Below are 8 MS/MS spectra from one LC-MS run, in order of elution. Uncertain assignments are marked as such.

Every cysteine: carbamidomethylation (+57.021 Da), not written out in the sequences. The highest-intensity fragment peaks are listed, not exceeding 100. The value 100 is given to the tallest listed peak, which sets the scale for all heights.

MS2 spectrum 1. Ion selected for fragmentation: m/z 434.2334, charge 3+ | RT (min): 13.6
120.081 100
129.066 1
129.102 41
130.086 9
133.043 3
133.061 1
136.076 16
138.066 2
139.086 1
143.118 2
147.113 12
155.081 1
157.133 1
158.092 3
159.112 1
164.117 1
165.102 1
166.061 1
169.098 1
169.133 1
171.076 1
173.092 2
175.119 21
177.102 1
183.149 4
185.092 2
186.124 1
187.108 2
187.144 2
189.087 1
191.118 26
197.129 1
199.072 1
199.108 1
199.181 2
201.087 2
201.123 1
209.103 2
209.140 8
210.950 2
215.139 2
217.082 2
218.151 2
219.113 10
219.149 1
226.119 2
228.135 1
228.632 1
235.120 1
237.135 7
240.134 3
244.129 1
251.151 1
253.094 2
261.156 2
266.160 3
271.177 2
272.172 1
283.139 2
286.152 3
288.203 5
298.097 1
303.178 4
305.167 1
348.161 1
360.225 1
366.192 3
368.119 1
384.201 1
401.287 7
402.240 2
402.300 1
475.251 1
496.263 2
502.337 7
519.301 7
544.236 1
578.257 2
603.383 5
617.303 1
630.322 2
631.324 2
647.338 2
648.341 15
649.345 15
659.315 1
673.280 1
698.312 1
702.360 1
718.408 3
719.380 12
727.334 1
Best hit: HKSETDTTLIR (0.90)
Bonds covered: 8 of 10 | Neutral mass: 1299.678 Da | Order taken from the database: H1-K2, E4-T5
Ion assignments:
158.092	y1-NH3
175.119	y1
177.102	b3++
266.160	b2
271.177	y2-NH3
283.139	b5-H2O++
288.203	y2
401.287	y3
502.337	y4
603.383	y5
698.312	b6
718.408	y6
Probable second peptide in the scan: HVFCEKPIDHDVNK/4 at m/z 435.21, with y1 147.113, b2 237.135, y2 261.156, y3 360.225, b3 384.201, y4 475.251, b4 544.236, b5 673.280, y6 727.334

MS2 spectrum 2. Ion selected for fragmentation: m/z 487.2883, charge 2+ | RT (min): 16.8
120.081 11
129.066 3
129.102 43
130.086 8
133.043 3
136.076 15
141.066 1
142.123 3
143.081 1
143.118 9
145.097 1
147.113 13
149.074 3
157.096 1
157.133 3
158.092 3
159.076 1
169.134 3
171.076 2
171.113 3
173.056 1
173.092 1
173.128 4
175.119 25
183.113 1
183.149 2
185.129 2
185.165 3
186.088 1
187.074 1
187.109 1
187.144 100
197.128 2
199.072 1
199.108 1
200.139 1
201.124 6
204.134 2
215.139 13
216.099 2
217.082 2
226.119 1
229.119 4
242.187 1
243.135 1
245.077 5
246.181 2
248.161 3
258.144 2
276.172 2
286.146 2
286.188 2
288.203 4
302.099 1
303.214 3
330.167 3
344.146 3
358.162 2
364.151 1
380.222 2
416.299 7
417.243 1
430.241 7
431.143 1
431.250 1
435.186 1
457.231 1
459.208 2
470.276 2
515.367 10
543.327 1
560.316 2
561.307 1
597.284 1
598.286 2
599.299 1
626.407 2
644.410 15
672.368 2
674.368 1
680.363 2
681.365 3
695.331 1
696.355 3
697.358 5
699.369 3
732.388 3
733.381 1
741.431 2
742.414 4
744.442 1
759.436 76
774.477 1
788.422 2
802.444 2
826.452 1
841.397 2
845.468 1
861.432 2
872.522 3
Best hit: TIDEVIKR (0.99)
Bonds covered: 7 of 7 | Neutral mass: 972.562 Da | Order taken from the database: none
Ion assignments:
158.092	y1-NH3
175.119	y1
187.144	a2
197.128	b2-H2O
201.124	int ID-CO
215.139	b2
217.082	int DE-CO
229.119	int ID
242.187	int IK
245.077	int DE
286.188	y2-NH3
303.214	y2
330.167	b3
344.146	int DEV
358.162	int IDE
380.222	y6++
416.299	y3
457.231	int IDEV
459.208	b4
515.367	y4
644.410	y5
741.431	y6-H2O
742.414	y6-NH3
759.436	y6
872.522	y7

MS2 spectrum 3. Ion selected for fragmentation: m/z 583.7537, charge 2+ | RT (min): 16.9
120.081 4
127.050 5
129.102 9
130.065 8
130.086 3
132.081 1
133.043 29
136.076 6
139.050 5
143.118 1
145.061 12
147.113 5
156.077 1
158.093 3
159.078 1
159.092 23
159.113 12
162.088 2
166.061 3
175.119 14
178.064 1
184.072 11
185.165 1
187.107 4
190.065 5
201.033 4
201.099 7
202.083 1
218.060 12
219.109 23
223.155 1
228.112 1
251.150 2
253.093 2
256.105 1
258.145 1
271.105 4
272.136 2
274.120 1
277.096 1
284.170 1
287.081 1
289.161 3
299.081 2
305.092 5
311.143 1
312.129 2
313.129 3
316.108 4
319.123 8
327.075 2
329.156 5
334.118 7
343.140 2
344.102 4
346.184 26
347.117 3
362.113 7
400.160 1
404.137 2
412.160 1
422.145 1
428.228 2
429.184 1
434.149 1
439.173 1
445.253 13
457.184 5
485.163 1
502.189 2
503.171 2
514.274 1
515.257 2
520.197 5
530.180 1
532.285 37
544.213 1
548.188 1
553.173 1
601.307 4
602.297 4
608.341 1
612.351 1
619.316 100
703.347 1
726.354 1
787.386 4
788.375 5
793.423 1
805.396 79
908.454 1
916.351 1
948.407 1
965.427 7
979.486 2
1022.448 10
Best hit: GSGCWSSVGNR (0.99)
Bonds covered: 9 of 10 | Neutral mass: 1165.493 Da | Order taken from the database: G1-S2
Ion assignments:
127.050	b2-H2O
133.043	immonium C(cam)
145.061	b2
158.093	y1-NH3
159.092	immonium W
159.113	int SV-CO
175.119	y1
184.072	b3-H2O
187.107	int SV
190.065	int GC-CO
202.083	b3
218.060	int GC
272.136	y2-NH3
274.120	int WS
287.081	int SGC-H2O
289.161	y2
305.092	int SGC
319.123	int CW-CO
329.156	y3-NH3
334.118	a4
344.102	b4-H2O
346.184	y3
347.117	int CW
362.113	b4
404.137	int GCW
428.228	y4-NH3
434.149	int CWS
445.253	y4
514.274	y5-H2O
515.257	y5-NH3
520.197	a5
530.180	b5-H2O
532.285	y5
548.188	b5
601.307	y6-H2O
619.316	y6
787.386	y7-H2O
788.375	y7-NH3
805.396	y7
948.407	y8-NH3
965.427	y8
1022.448	y9

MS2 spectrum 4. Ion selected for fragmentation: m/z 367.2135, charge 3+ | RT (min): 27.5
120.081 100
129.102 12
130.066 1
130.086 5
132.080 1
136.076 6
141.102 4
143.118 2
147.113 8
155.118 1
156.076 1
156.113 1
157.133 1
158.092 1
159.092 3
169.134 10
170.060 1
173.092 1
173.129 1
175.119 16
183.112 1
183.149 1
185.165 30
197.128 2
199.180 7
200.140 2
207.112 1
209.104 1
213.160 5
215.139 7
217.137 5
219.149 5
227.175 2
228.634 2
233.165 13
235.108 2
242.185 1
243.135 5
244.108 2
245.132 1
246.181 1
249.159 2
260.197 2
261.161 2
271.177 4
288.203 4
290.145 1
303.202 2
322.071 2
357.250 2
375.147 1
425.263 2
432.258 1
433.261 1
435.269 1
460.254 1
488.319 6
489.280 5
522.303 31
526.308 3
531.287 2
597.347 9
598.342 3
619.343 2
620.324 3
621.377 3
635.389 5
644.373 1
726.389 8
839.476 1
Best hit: FLLEATHLR (0.99)
Bonds covered: 7 of 8 | Neutral mass: 1098.619 Da | Order taken from the database: F1-L2
Ion assignments:
120.081	immonium F
158.092	y1-NH3
173.092	int AT
175.119	y1
199.180	int LL-CO
215.139	int LE-CO
227.175	int LL
233.165	a2
243.135	int LE
261.161	b2
271.177	y2-NH3
288.203	y2
425.263	y3
526.308	y4
597.347	y5
726.389	y6
839.476	y7

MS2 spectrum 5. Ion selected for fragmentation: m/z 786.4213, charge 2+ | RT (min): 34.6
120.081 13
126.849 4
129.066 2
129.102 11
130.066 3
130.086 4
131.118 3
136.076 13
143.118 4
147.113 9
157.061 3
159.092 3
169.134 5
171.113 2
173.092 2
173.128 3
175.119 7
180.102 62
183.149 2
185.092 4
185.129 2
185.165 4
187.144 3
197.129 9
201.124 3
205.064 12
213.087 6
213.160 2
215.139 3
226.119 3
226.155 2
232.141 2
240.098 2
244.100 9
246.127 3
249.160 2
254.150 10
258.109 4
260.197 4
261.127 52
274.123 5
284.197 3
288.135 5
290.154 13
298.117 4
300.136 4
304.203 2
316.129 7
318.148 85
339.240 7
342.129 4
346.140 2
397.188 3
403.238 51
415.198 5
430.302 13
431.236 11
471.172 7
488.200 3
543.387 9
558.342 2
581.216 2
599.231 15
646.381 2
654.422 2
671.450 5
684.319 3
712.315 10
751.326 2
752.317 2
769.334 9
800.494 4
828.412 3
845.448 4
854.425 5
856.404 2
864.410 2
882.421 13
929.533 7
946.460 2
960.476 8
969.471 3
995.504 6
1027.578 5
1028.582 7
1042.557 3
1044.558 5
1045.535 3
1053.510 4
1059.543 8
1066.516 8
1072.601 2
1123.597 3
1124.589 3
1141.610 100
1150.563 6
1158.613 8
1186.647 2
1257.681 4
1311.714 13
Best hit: IM(+15.99)GIPDEEQIGLLK (0.99)
Bonds covered: 11 of 13 | Neutral mass: 1570.828 Da | Order taken from the database: I1-M2, G11-L12
Ion assignments:
129.102	y1-H2O
130.086	y1-NH3
143.118	int GI-CO
147.113	y1
171.113	int GI
185.092	int PD-CO
197.129	b2-CH4SO
205.064	int M(+15.99)G
213.087	int PD
240.098	int EQ-H2O
254.150	b3-CH4SO
258.109	int EQ
260.197	y2
261.127	b2
284.197	int IGL
290.154	a3
300.136	b3-H2O
318.148	b3
342.129	int PDE
403.238	a4
430.302	y4
431.236	b4
471.172	int PDEE
543.387	y5
599.231	int PDEEQ
654.422	y6-NH3
671.450	y6
712.315	int PDEEQI
800.494	y7
929.533	y8
1044.558	y9
1123.597	y10-H2O
1124.589	y10-NH3
1141.610	y10
1311.714	y12
Probable second peptide in the scan: EWVVVDATDQVVGR/2 at m/z 786.90, with y1 175.119, y2 232.141, b2 316.129, b3 415.198, y8 845.448, y9 960.476, y10 1059.543, y11 1158.613, y12 1257.681

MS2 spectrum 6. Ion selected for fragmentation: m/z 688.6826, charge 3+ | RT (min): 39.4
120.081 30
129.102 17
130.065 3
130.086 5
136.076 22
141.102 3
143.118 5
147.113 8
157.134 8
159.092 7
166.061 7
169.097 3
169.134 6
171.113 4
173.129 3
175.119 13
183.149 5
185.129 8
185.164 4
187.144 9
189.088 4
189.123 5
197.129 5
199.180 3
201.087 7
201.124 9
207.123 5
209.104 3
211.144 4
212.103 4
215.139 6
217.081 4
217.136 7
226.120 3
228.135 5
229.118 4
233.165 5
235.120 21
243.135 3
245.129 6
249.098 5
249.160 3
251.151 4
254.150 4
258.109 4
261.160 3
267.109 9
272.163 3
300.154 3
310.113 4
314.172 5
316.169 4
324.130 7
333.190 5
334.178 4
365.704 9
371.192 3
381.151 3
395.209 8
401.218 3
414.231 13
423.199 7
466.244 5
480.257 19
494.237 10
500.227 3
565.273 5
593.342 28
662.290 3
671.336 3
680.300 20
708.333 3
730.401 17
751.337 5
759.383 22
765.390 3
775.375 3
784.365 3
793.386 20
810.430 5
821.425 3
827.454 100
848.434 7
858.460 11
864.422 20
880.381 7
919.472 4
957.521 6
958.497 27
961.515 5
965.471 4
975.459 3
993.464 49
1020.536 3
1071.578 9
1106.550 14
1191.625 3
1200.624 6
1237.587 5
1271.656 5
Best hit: RPEGMHREVYALLYSDK (0.90)
Bonds covered: 4 of 16 | Neutral mass: 2063.026 Da | Order taken from the database: R1-H6, V9-D16
Ion assignments:
129.102	y1-H2O
130.086	y1-NH3
136.076	immonium Y
147.113	y1
212.103	b4-NH3++
423.199	b4-NH3
708.333	b6
864.422	b7
965.471	a8
975.459	b8-H2O
993.464	b8
1071.578	y9
1200.624	y10
1237.587	b10-H2O

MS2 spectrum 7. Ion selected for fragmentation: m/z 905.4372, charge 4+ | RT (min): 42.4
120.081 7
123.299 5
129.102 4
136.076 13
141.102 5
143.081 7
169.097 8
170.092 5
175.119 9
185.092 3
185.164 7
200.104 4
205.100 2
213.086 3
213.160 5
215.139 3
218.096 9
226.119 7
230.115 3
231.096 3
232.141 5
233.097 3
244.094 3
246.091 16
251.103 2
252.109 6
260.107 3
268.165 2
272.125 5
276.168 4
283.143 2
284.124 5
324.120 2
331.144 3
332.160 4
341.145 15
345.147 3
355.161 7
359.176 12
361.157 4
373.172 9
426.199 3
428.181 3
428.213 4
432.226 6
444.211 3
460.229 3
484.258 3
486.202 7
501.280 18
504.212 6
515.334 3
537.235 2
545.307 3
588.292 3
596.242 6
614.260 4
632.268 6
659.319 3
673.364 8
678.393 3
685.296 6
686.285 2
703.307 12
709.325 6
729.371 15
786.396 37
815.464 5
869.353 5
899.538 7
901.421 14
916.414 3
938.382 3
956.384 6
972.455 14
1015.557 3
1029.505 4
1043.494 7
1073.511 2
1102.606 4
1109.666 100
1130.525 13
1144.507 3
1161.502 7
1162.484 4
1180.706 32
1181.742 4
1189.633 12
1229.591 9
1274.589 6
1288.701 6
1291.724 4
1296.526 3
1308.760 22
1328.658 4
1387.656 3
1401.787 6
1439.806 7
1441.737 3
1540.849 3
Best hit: NHNTELCSPQDPAYFGADSILVSSSIHYLNIR (0.90)
Bonds covered: 13 of 31 | Neutral mass: 3617.720 Da | Order taken from the database: N1-H2, N3-E5, P9-D11, P12-I20, S24-H27, L29-I31
Ion assignments:
120.081	immonium F
136.076	immonium Y
175.119	y1
252.109	b2
515.334	y4
596.242	b5
678.393	y5
709.325	b6
869.353	b7
938.382	b8-H2O
956.384	b8
1102.606	y9
1189.633	y10
1288.701	y11
1296.526	b11
1401.787	y12

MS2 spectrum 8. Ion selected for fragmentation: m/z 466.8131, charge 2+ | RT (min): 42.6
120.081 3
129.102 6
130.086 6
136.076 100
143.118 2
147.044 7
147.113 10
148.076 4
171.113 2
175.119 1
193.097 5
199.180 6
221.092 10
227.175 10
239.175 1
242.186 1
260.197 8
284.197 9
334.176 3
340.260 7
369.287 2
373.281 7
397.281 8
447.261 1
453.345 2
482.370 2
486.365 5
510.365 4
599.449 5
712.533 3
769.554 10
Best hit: YGLLLLLK (0.70); alternatively YGLLILLK (0.30)
Neutral mass: 931.612 Da
Ion assignments for the leading candidate:
129.102	y1-H2O
130.086	y1-NH3
136.076	immonium Y
143.118	int GL-CO
147.113	y1
171.113	int GL
193.097	a2
199.180	int LL-CO
221.092	b2
227.175	int LL
242.186	y2-H2O
260.197	y2
284.197	int GLL
334.176	b3
340.260	int LLL
373.281	y3
397.281	int GLLL
447.261	b4
453.345	int LLLL
486.365	y4
599.449	y5
712.533	y6
769.554	y7

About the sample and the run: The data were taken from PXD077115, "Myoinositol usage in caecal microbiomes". The analysed material came from Gallus gallus. The study asks how gut bacteria of laying hens use myo-inositol, using anaerobic enrichment cultures from ileal and caecal digesta of three hens grown in minimal medium without myo-inositol, with unlabelled myo-inositol or with 13C-labelled myo-inositol. Cultures were sampled over a 36 h time course for metaproteomics with protein stable-isotope probing and 13C-NMR metabolomics. Culture cell pellets washed in PBS, lysed in SDS buffer, SDS-PAGE with in-gel trypsin digestion, C18 stage-tip cleanup; label-free LC-MS/MS on Orbitrap; protein-SIP analysis with Sipros4. Recorded for this sample: material: enrichment culture cell pellet from caecal digesta; treatment: 13C-labelled myo-inositol, 1 mM; dose: 1 mM; time: 8 hour incubation; medium: anaerobic minimal medium, 39 °C. Enzyme used for proteolysis: trypsin. Instrument used: Q Exactive HF. Fragmentation used: HCD.